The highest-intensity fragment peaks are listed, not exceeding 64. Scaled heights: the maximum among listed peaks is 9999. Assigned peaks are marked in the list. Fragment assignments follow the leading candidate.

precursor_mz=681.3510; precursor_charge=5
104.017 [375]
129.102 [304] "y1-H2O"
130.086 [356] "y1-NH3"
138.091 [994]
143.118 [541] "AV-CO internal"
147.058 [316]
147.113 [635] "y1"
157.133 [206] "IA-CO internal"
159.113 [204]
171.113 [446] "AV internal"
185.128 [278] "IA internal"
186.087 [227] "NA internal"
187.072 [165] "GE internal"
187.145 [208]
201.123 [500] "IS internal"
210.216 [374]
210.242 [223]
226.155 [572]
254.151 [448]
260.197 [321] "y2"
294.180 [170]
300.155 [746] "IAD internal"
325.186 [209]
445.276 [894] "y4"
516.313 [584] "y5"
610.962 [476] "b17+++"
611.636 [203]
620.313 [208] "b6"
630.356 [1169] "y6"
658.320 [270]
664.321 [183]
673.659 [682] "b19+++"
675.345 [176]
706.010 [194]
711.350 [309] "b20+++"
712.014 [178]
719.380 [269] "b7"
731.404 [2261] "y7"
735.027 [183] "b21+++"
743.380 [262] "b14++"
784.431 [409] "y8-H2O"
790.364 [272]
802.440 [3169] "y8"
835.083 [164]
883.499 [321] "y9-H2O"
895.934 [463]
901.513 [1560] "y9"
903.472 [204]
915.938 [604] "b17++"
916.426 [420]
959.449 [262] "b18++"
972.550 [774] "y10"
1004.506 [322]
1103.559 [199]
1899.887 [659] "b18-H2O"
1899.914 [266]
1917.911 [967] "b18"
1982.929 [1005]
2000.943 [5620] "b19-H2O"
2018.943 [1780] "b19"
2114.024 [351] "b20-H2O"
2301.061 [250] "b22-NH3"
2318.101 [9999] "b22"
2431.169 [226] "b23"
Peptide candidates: {"RAGYTAVISHRSGETEDSTIADIAVATNAGQIK": "high, 99%"}
Modified residues: none
Formula: C143H236N44O52
Matched intensity: 82%
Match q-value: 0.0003
Protein's organism: Bacillus subtilis
Measured neutral mass: 3401.719 Da
Order not fixed by the main ion series: R1-A6, I8-E14, T15-D17, G30-Q31

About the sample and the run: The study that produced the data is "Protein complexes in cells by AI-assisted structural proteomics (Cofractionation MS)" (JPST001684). Source organism: Bacillus subtilis subsp. subtilis str. 168. Sample details: strain: 168. Digestion was done with trypsin. Recorded on Q Exactive.